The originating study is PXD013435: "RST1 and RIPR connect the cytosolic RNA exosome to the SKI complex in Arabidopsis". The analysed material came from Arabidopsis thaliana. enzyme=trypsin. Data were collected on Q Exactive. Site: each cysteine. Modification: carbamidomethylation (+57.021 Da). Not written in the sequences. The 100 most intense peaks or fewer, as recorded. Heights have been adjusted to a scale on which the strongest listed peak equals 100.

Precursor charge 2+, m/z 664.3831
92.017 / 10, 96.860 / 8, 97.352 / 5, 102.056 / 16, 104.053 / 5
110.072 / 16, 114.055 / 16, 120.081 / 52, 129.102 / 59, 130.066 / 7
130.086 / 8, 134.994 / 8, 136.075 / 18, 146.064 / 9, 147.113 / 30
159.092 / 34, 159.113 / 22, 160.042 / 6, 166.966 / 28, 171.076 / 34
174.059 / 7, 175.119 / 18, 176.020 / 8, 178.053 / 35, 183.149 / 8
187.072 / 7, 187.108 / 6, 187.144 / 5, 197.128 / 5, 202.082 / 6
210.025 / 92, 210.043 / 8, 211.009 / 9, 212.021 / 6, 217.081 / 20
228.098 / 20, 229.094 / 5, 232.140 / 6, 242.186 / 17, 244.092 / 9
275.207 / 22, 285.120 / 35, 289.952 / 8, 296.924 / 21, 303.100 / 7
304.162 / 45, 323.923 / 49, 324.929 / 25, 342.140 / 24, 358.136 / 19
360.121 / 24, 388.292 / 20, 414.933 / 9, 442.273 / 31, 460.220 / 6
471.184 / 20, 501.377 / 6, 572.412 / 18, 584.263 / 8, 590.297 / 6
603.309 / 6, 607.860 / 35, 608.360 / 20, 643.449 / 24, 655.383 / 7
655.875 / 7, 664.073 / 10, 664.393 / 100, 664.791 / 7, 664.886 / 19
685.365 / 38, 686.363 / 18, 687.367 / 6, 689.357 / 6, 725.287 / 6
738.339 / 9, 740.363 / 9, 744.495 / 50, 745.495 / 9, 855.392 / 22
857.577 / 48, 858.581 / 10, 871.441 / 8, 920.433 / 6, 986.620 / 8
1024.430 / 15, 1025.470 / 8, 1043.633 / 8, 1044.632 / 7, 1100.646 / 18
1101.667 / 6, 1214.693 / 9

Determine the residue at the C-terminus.
K, that is, lysine.

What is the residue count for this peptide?
It has 14 residues.

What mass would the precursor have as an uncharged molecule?
With 1.00728 as the proton mass, (m/z − 1.00728) × 2 = 1326.752 Da.

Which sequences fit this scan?
[Acetyl]-AGGGGELTAALLKK
Confidence: 99%

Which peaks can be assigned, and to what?
- 147.113: y1
- 275.207: y2
- 388.292: y3
- 501.377: y4
- 572.412: y5
- 643.449: y6
- 744.495: y7
- 857.577: y8
- 986.620: y9
- 1043.633: y10
- 1100.646: y11
- 1214.693: y13
- 607.860: y13 2+
- 114.055: b1
- 171.076: b2
- 228.098: b3
- 285.120: b4
- 342.140: b5
- 471.184: b6
- 584.263: b7
- 129.102: y1-H2O
- 130.086: y1-NH3
- 738.339: b9-H2O
- 655.383: precursor-H2O 2+
- 655.875: precursor-NH3 2+
- 229.094: int. GGGG
- 244.092: int. GGE
- 102.056: immonium E
- 608.360: y13 2+ isotope
- 745.495: y7 isotope
- 858.581: y8 isotope
- 1044.632: y10 isotope

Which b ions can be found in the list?
b1, b2, b3, b4, b5, b6 and b7.